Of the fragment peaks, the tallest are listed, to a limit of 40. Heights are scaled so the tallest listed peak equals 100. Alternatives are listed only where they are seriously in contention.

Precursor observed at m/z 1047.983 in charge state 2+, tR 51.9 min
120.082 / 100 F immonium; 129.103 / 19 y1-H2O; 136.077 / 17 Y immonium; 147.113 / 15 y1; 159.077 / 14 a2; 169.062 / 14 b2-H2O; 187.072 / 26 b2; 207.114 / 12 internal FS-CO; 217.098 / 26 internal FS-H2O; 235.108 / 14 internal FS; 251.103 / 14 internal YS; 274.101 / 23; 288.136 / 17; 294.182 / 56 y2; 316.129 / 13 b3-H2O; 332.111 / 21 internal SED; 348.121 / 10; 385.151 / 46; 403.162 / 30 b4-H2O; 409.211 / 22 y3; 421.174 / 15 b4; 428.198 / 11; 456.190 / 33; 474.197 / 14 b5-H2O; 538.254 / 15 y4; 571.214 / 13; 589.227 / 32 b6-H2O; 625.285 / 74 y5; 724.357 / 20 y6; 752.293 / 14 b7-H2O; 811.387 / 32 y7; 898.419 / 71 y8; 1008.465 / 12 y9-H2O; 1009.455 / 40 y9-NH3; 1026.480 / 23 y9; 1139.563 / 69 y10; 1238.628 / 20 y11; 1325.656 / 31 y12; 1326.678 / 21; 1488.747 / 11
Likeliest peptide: EGFSAN[Deamidated]YSVLQSSVSEDFK (99%)
PTMs: deamidation on N6; Elemental formula: C92H135N21O35; Matched intensity: 83%; Bond coverage: 14 of 18; Protein's organism: Homo sapiens

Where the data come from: Organism: Homo sapiens. The protein sample was treated with trypsin for digestion. Fragmentation was carried out by HCD.